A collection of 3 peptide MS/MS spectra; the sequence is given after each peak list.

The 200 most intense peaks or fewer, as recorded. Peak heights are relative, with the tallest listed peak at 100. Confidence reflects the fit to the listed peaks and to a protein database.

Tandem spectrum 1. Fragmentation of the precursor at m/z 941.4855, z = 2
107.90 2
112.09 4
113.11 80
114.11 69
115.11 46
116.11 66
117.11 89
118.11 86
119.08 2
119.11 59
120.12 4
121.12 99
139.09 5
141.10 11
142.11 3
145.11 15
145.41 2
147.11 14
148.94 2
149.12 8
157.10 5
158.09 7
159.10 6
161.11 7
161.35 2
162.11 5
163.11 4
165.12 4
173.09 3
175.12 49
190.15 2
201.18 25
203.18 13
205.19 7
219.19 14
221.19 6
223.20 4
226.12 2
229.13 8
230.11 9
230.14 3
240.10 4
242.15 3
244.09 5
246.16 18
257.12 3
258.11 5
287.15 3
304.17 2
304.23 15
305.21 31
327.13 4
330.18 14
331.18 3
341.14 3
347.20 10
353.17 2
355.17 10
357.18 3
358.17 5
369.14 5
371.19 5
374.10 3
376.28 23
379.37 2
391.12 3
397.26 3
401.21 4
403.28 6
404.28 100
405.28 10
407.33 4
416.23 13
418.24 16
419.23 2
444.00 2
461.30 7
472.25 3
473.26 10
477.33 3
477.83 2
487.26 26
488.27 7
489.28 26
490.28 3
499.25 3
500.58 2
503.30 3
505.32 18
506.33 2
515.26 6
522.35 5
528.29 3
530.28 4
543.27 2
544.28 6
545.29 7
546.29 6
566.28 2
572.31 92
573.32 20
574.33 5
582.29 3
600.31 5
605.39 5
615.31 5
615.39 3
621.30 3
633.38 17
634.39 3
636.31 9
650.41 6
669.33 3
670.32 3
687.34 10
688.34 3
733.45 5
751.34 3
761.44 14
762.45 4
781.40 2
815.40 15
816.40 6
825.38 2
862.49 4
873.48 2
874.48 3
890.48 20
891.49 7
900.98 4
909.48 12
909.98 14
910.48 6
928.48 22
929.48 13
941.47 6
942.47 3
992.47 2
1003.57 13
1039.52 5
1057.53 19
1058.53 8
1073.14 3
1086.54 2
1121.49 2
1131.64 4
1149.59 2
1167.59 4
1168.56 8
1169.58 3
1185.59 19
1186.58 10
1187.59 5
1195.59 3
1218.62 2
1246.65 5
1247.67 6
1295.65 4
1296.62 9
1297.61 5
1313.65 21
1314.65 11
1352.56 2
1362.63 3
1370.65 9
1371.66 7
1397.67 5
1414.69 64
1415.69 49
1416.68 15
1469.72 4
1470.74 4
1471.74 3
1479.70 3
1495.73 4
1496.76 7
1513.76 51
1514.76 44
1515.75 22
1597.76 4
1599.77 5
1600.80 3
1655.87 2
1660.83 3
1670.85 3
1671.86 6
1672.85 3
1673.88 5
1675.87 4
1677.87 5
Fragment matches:
175.12,y1 +R
246.16,y2 +A
347.20,y3 +T
418.24,y4 +A
489.28,y5 +A
636.31,y6 +M[+15.9949]
751.34,y7 +D
992.47,y9 +LQ
404.28,b1 +[+304.2054]-V
505.32,b2 +T
633.38,b3 +Q
761.44,b4 +Q
890.48,b5 +E
1003.57,b6 +L
1131.64,b7 +Q
1246.65,b8 +D
158.09,y1-NH3
229.13,y2-NH3
330.18,y3-NH3
401.21,y4-NH3
472.25,y5-NH3
572.31,y6-CH4SO
687.34,y7-CH4SO
815.40,y8-CH4SO
928.48,y9-CH4SO
1057.53,y10-CH4SO
1185.59,y11-CH4SO
1313.65,y12-CH4SO
1414.69,y13-CH4SO
376.28,a1
477.33,a2
605.39,a3
733.45,a4
862.49,a5
909.48,parent-CH4SO^2
357.18,internal-LQD
358.17,internal-TQQ
371.19,internal-QEL
499.25,internal-QQEL
112.09,immonium R-NH3
113.11,tag reporter
114.11,tag reporter
115.11,tag reporter
116.11,tag reporter
117.11,tag reporter
118.11,tag reporter
119.11,tag reporter
120.12,tag reporter
121.12,tag reporter
405.28,b1 iso1
490.28,y5 iso1
506.33,b2 iso1
573.32,y6-CH4SO iso1
634.39,b3 iso1
688.34,y7-CH4SO iso1
762.45,b4 iso1
816.40,y8-CH4SO iso1
891.49,b5 iso1
909.98,parent-CH4SO^2 iso1
910.48,parent-CH4SO^2 iso2
929.48,y9-CH4SO iso1
1058.53,y10-CH4SO iso1
1186.58,y11-CH4SO iso1
1187.59,y11-CH4SO iso2
1247.67,b8 iso1
1314.65,y12-CH4SO iso1
1415.69,y13-CH4SO iso1
Best match: [+304.2054]-VTQQELQDM[+15.9949]AATAR [almost certain, 99%]
Cleavages seen: 13 of 13; Species: Phaeodactylum tricornutum; Neutral mass: 1880.956 Da

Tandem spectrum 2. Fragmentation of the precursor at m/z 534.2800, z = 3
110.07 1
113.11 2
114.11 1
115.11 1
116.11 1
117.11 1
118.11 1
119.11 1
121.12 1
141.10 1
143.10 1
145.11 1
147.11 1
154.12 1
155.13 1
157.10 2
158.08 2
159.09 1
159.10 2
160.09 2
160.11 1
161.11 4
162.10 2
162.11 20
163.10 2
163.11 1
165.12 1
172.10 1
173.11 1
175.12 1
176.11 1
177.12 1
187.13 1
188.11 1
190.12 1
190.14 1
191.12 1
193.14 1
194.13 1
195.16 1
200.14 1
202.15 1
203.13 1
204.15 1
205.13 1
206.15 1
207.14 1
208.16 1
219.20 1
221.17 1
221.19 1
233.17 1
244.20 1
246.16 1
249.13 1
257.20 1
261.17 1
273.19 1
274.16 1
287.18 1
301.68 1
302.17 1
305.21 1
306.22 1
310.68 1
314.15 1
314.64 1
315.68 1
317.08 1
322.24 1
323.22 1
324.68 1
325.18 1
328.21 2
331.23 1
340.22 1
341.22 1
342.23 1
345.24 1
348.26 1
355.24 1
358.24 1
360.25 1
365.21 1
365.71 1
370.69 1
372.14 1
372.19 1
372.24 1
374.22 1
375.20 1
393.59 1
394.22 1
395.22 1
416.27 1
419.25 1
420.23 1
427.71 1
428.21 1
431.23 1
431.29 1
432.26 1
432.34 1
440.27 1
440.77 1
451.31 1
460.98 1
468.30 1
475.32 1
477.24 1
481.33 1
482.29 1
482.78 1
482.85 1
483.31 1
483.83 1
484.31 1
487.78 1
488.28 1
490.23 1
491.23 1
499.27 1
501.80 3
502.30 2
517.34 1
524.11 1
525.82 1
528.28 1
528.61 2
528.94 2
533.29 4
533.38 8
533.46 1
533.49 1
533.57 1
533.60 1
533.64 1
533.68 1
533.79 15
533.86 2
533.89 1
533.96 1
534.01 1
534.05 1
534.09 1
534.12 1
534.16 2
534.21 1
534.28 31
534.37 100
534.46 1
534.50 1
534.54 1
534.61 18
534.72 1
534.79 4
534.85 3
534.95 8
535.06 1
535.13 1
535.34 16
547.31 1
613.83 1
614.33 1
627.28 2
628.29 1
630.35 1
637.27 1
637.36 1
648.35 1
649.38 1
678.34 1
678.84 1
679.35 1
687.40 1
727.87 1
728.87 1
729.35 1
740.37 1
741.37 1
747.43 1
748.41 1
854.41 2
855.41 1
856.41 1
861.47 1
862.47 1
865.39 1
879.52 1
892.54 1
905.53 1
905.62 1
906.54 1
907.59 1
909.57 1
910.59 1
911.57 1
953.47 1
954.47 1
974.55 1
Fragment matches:
175.12,y1 +R
246.16,y2 +A
375.20,y3 +E
490.23,y4 +D
627.28,y5 +H
314.15,y5^2
740.37,y6 +I
370.69,y6^2
854.41,y7 +N
427.71,y7^2
953.47,y8 +V
477.24,y8^2
419.25,b1 +[+304.2054]-N
547.31,b2 +Q
648.35,b3 +T
747.43,b4 +V
861.47,b5 +N
974.55,b6 +I
613.83,b8^2 +HD
678.34,b9^2 +E
630.35,b3-H2O
528.28,parent-H2O^3
528.61,parent-NH3^3
110.07,immonium H
113.11,tag reporter
114.11,tag reporter
115.11,tag reporter
116.11,tag reporter
117.11,tag reporter
118.11,tag reporter
119.11,tag reporter
121.12,tag reporter
314.64,y5^2 iso1
428.21,y7^2 iso1
491.23,y4 iso1
528.94,parent-NH3^3 iso1
614.33,b8^2 iso1
628.29,y5 iso1
678.84,b9^2 iso1
741.37,y6 iso1
855.41,y7 iso1
862.47,b5 iso1
954.47,y8 iso1
Best match: [+304.2054]-NQTVNIHDEAR [almost certain, 99%]
Cleavages seen: 10 of 10; Species: Phaeodactylum tricornutum; Neutral mass: 1599.818 Da

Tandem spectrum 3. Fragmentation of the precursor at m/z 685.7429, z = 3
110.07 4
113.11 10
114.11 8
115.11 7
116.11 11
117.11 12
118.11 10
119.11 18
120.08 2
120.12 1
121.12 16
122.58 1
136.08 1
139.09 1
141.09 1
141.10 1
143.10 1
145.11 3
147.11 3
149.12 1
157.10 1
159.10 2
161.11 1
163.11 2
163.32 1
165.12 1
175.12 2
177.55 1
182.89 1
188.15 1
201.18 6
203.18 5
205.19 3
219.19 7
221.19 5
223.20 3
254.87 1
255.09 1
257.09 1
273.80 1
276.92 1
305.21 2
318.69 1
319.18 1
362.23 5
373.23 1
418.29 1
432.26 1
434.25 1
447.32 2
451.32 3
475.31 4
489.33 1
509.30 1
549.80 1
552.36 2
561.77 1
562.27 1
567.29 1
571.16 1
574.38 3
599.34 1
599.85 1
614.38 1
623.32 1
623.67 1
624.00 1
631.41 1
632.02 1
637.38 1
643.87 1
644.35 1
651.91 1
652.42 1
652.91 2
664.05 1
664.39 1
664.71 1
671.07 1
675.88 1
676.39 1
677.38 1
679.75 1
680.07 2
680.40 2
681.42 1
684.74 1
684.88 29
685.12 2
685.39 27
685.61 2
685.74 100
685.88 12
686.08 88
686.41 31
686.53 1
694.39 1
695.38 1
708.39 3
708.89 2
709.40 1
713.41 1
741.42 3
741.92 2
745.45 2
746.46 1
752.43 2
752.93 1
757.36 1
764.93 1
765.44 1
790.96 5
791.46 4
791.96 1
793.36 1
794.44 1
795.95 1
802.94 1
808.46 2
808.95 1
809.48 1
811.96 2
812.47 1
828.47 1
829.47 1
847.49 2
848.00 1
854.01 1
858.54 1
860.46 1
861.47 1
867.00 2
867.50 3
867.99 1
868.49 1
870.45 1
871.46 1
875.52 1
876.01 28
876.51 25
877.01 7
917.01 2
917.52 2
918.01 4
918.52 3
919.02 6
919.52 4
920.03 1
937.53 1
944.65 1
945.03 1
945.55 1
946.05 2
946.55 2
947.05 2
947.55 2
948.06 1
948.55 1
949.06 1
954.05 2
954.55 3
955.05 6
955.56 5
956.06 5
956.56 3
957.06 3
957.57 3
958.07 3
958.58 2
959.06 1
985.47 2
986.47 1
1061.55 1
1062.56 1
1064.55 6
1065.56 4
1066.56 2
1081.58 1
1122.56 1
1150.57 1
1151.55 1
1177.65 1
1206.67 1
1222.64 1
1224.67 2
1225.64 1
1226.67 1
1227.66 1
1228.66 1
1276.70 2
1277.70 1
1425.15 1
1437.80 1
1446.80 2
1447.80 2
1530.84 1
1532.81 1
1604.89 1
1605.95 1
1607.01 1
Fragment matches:
451.32,y1 +K[+304.2054]
552.36,y2 +T
681.42,y3 +E
828.47,y4 +F
549.80,y6^2 +NR
599.34,y7^2 +V
741.42,y10^2 +GNI
790.96,y11^2 +V
847.49,y12^2 +I
362.23,b1 +[+304.2054]-G
475.31,b2 +I
574.38,b3 +V
631.41,b4 +G
745.45,b5 +N
858.54,b6 +I
614.38,b9^2 +VNR
752.43,b11^2 +FE
1604.89,b12 +T
802.94,b12^2
1081.58,y6-NH3
794.44,b12-NH3^2
447.32,a2
679.75,parent-H2O^3
680.07,parent-NH3^3
685.74,parent^3
305.21,cleaved tag
113.11,tag reporter
114.11,tag reporter
115.11,tag reporter
116.11,tag reporter
117.11,tag reporter
118.11,tag reporter
119.11,tag reporter
120.12,tag reporter
121.12,tag reporter
680.40,parent-NH3^3 iso1
686.08,parent^3 iso1
686.41,parent^3 iso2
741.92,y10^2 iso1
746.46,b5 iso1
752.93,b11^2 iso1
791.46,y11^2 iso1
791.96,y11^2 iso2
829.47,y4 iso1
848.00,y12^2 iso1
Best match: [+304.2054]-GIVGNIVNRFETK[+304.2054] [almost certain, 99%]
Cleavages seen: 11 of 12; Species: Phaeodactylum tricornutum; Neutral mass: 2054.207 Da

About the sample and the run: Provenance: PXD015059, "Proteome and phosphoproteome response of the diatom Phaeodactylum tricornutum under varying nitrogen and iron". The sample originates from Phaeodactylum tricornutum. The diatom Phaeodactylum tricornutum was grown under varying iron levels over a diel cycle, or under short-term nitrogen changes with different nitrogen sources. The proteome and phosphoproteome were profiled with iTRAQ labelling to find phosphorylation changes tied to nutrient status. enzyme=trypsin. Note that the instrument was LTQ Orbitrap Velos.